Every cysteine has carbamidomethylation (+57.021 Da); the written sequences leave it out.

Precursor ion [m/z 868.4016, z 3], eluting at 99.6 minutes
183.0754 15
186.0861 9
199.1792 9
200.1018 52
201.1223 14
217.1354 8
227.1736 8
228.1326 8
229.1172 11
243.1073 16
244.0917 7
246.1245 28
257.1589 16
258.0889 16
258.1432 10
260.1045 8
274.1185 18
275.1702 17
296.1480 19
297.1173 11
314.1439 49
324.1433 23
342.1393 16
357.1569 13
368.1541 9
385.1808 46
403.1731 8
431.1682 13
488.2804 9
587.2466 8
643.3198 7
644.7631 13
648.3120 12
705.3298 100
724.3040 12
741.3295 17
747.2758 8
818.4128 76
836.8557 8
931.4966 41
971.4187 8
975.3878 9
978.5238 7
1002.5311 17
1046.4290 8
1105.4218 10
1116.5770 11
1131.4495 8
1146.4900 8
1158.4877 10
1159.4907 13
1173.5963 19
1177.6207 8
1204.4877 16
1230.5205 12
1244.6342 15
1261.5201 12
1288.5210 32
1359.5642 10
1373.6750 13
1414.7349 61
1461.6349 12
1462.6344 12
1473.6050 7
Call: AQNAPCVTECVEAGNALLGCNVQK (confidence 99%)
Modified residues: only the fixed ones
Monoisotopic mass: 2602.1938 Da
Error: -4.2 ppm
Matched intensity: 66%
Order not fixed by the main ion series: A1-Q2, P5-V7, T8-E9, N21-V22, Q23-K24
Ion assignments:
705.3298: y6
818.4128: y7
200.1018: b2
314.1439: b3
385.1808: b4
931.4966: y8
1173.5963: y11
275.1702: y2
741.3295: b7
1002.5311: y9
258.0889: PC internal
257.1589: y2-H2O
243.1073: QN internal
183.0754: b2-NH3
1244.6342: y12
201.1223: VT internal
431.1682: GCNV internal
357.1569: PCV internal
1373.6750: y13
648.3120: y5
1230.5205: b11
724.3040: b7-NH3
1116.5770: y10
297.1173: b3-NH3
229.1172: VE internal
258.1432: y2-NH3
1359.5642: b12
186.0861: NA internal
368.1541: b4-NH3
488.2804: y4
199.1792: LL-CO internal
747.2758: PCVTEC internal
260.1045: CV internal
228.1326: VQ internal
587.2466: PCVTE internal
971.4187: b9
1131.4495: b10
227.1736: LL internal

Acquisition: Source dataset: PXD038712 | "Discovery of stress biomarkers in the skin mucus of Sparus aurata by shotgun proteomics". The sample derives from Sparus aurata. Sample details: material: skin mucus; treatment: hypoxia. Digest: trypsin. Mass spectrometer used: Q Exactive.